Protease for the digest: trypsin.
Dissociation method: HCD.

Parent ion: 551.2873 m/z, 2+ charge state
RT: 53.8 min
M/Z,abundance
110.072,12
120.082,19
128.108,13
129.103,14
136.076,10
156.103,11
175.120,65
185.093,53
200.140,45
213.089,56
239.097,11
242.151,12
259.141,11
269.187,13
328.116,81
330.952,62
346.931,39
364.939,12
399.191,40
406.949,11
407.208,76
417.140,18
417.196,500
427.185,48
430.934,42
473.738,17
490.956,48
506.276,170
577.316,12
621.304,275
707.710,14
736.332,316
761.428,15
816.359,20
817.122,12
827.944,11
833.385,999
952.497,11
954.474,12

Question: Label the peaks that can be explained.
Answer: y1 (175.120), y3 (407.208), y4 (506.276), y5 (621.304), y6 (736.332), y7 (833.385), y7 2+ (417.196), y8 2+ (473.738), b1 (156.103), b2 (269.187), y2-NH3 (259.141), y7-NH3 (816.359), a1 (128.108), PD-CO internal (185.093), PD internal (213.089), PDD internal (328.116), PDDV internal (427.185)

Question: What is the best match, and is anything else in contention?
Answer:
  (+42.01)-LIPDDVMTR 0.99

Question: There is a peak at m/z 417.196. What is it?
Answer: The peak at m/z 417.196 is assigned to y7 2+, which represents the last 7 residues (PDDVMTR), charge 2+.

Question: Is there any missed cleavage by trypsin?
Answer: No site was missed.

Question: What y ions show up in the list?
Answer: y1, y3, y4, y5, y6, y7 and y8.